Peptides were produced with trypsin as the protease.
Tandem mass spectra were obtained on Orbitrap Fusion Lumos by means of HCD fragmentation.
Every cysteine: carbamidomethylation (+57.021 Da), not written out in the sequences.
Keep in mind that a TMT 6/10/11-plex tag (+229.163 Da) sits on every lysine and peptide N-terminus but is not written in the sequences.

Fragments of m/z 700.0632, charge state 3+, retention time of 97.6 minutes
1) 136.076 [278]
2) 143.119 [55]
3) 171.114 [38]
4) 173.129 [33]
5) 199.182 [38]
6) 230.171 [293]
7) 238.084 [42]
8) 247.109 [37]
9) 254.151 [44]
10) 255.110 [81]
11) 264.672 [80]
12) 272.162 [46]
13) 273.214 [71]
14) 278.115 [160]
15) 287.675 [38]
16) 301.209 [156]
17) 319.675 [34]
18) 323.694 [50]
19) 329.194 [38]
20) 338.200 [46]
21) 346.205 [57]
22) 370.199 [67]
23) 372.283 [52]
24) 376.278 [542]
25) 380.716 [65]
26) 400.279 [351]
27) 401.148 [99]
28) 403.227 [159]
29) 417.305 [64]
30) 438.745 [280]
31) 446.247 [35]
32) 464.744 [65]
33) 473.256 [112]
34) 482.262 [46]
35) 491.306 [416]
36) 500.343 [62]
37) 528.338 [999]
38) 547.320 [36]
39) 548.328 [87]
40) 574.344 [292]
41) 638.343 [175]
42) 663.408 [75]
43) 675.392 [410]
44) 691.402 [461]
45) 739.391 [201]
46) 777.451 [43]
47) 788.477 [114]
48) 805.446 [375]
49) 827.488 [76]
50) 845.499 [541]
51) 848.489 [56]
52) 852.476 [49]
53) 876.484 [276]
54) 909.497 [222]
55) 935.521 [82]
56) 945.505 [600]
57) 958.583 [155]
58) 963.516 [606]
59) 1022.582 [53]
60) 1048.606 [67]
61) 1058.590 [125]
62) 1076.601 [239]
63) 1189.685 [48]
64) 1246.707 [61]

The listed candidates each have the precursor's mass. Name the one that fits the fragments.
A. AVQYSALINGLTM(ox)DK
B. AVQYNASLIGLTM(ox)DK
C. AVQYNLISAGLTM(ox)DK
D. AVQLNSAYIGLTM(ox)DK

AVQYNASLIGLTM(ox)DK, labeled B. Count the b and y ions that match: 14 for A, 19 for B, 15 for C and 15 for D.

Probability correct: 99%
What each peak is:
136.076 → imm. Y
143.119 → internal IG-CO
171.114 → internal IG
230.171 → intact tag
254.151 → internal ASL-H2O
272.162 → internal ASL
273.214 → a1
278.115 → internal YN
287.675 → y3-CH4SO(2+)
301.209 → b1
319.675 → y3(2+)
338.200 → y4-CH4SO(2+)
370.199 → y4(2+)
372.283 → a2
376.278 → y1
400.279 → b2
446.247 → y6-H2O(2+)
491.306 → y2
500.343 → a3
528.338 → b3
574.344 → y3-CH4SO
638.343 → y3
663.408 → a4
675.392 → y4-CH4SO
691.402 → b4
739.391 → y4
777.451 → a5
788.477 → y5-CH4SO
805.446 → b5
845.499 → y6-CH4SO
848.489 → a6
852.476 → y5
876.484 → b6
909.497 → y6
935.521 → a7
945.505 → b7-H2O
958.583 → y7-CH4SO
963.516 → b7
1022.582 → y7
1048.606 → a8
1058.590 → b8-H2O
1076.601 → b8
1189.685 → b9
1246.707 → b10